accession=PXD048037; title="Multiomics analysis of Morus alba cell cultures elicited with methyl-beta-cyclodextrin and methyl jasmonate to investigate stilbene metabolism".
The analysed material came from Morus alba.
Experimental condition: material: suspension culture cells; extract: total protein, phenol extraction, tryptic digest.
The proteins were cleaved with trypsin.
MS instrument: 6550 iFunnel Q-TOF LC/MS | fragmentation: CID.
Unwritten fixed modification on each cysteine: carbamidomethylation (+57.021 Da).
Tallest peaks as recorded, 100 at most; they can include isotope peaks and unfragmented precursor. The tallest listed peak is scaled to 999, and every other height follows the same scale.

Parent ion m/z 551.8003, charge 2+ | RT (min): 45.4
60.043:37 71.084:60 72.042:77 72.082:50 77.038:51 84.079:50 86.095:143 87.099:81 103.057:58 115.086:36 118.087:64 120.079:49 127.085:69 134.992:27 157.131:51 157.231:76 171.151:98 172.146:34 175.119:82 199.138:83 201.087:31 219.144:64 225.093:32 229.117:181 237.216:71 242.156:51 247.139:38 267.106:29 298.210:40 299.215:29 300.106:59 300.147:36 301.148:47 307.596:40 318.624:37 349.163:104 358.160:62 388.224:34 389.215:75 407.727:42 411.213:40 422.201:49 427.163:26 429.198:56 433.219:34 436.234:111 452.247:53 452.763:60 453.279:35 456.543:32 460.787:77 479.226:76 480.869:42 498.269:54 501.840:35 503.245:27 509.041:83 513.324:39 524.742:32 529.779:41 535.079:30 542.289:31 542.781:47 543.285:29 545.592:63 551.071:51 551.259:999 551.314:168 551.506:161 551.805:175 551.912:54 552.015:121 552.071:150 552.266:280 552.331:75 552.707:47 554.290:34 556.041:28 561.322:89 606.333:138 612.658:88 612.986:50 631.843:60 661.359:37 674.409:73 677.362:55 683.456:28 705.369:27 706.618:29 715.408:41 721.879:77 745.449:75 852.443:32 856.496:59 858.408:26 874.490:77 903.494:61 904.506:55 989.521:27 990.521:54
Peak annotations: 86.095 [imm. L/I] | 229.117 [b2] | 358.160 [b3] | 429.198 [b4] | 542.289 [b5] | 551.805 [precursor²⁺] | 561.322 [y4] | 674.409 [y5] | 745.449 [y6] | 874.490 [y7] | 989.521 [y8]
Possible sequences:
#1 LDEALRSWL [98%]
PTMs: none | Calculated monoisotopic mass: 1101.5819 Da | Explained intensity: 14% | Cleavages seen: 5 of 8 | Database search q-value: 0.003 | Neutral mass: 1101.586 Da | Cleavage: one end was not made by the enzyme